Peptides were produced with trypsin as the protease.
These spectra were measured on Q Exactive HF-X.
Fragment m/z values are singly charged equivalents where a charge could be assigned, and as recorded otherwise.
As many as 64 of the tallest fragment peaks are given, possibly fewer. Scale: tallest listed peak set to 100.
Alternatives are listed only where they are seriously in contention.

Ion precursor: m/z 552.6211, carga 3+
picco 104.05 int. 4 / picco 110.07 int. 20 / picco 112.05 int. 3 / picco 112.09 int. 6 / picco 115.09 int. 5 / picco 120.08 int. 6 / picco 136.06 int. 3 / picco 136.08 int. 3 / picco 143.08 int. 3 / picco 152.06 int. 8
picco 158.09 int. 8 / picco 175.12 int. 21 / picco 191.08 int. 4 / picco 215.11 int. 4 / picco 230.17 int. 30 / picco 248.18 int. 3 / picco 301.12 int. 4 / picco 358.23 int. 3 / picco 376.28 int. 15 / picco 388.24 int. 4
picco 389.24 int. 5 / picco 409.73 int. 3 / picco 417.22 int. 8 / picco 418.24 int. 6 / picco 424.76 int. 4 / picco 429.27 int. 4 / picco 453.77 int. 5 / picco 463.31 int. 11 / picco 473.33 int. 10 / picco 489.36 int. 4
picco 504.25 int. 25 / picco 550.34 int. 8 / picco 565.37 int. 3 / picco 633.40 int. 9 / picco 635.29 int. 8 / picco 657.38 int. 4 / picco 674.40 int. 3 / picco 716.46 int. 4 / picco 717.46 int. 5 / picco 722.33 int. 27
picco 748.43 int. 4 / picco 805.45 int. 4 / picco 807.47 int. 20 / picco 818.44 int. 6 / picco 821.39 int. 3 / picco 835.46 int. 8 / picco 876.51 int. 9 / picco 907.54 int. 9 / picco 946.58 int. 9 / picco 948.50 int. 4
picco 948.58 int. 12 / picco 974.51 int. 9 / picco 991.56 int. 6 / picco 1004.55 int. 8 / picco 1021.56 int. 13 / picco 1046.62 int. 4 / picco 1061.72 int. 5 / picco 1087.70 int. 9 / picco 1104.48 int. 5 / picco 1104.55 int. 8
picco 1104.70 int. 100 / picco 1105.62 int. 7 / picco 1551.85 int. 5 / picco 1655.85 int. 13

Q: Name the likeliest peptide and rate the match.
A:
#1 (+229.16)-RGAFSSVSMSGGAGR - 99%

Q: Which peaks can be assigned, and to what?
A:
- 104.05: imm. M
- 112.09: imm. R-NH3
- 120.08: imm. F
- 158.09: y1-NH3
- 175.12: y1
- 215.11: y2-NH3
- 230.17: whole tag
- 417.22: y5
- 418.24: b6++
- 504.25: y6
- 635.29: y7
- 722.33: y8
- 748.43: b5
- 807.47: a6
- 818.44: b6-NH3
- 821.39: y9
- 835.46: b6
- 1021.56: b8
- 1655.85: p

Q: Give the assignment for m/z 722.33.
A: m/z 722.33 represents y8, namely the last 8 residues (SMSGGAGR), charge 1+.

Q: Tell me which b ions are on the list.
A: b5, b6 and b8.

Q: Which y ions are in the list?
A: y1, y5, y6, y7, y8 and y9.